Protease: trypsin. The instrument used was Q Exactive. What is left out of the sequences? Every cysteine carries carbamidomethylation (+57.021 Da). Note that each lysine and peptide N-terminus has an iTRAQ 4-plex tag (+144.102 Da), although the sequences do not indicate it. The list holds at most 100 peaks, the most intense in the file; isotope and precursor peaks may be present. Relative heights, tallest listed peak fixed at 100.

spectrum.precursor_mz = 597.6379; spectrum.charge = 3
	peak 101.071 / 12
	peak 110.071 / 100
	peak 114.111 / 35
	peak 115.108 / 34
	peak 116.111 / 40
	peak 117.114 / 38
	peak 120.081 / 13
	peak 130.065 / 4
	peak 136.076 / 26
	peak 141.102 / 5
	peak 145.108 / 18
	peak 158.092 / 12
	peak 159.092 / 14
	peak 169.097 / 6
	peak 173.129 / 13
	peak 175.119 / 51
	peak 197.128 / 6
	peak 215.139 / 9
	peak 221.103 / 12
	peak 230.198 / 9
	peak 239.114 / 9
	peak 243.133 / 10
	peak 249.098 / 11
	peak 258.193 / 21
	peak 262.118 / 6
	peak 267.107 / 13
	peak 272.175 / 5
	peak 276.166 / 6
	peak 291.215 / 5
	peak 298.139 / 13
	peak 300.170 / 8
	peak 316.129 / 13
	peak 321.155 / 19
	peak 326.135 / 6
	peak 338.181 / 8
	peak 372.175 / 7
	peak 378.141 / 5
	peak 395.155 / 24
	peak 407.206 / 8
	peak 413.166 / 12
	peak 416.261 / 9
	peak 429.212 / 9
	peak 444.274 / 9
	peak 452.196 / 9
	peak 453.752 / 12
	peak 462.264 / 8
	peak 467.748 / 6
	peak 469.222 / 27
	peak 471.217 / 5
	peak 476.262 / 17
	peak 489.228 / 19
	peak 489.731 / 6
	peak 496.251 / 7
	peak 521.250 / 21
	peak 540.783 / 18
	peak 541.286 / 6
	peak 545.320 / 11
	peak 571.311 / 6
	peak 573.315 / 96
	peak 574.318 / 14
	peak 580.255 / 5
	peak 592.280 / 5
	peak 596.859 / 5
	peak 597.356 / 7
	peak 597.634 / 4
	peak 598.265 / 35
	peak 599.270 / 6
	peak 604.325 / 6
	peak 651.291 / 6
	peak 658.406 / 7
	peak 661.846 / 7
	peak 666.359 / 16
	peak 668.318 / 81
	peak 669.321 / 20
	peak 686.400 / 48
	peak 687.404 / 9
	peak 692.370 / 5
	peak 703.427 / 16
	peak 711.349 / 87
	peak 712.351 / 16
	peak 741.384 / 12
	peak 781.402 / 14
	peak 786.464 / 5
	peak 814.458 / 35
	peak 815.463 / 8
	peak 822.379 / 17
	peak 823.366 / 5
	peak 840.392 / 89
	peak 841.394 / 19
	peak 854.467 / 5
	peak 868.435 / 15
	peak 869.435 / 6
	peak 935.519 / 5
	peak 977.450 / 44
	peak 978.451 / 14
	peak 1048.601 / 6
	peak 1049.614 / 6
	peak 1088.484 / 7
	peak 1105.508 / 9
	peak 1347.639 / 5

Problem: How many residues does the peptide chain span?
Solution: Residues: 12.

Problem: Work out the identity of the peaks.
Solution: 175.119 [y1 +R]; 338.181 [y2 +Y]; 469.222 [y3 +M]; 711.349 [y5 +IE]; 840.392 [y6 +E]; 977.450 [y7 +H]; 489.228 [y7^2]; 1105.508 [y8 +Q]; 1347.639 [y10 +EL]; 258.193 [b1 +L]; 444.274 [b2 +W]; 573.315 [b3 +E]; 686.400 [b4 +L]; 814.458 [b5 +Q]; 476.262 [b6^2 +H]; 540.783 [b7^2 +E]; 661.846 [b9^2 +IE]; 158.092 [y1-NH3]; 321.155 [y2-NH3]; 452.196 [y3-NH3]; 580.255 [y4-H2O]; 822.379 [y6-H2O]; 823.366 [y6-NH3]; 1088.484 [y8-NH3]; 467.748 [b6-NH3^2]; 230.198 [a1]; 545.320 [a3]; 658.406 [a4]; 786.464 [a5]; 597.634 [parent^3]; 215.139 [int. EL-CO]; 239.114 [int. HE-CO]; 243.133 [int. EL]; 249.098 [int. HE-H2O]; 267.107 [int. HE]; 316.129 [int. WE]; 372.175 [int. EIE]; 429.212 [int. WEL]; 101.071 [imm. Q]; 110.071 [imm. H]; 136.076 [imm. Y]; 159.092 [imm. W]; 145.108 [whole tag]; 114.111 [reporter ion]; 115.108 [reporter ion]; 116.111 [reporter ion]; 117.114 [reporter ion]; 489.731 [y7^2 isotope]; 541.286 [b7^2 isotope]; 574.318 [b3 isotope]; 687.404 [b4 isotope]; 712.351 [y5 isotope]; 815.463 [b5 isotope]; 841.394 [y6 isotope]; 978.451 [y7 isotope]

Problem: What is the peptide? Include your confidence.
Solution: LWELQHEIEMYR
Estimated confidence: very high

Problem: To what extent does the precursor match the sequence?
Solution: A theoretical m/z of 597.6387 puts the error at -1.4 ppm.

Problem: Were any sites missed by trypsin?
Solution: Zero.

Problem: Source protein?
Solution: Fatty-acid amide hydrolase 1 (Faah, O08914), residues 444 to 455.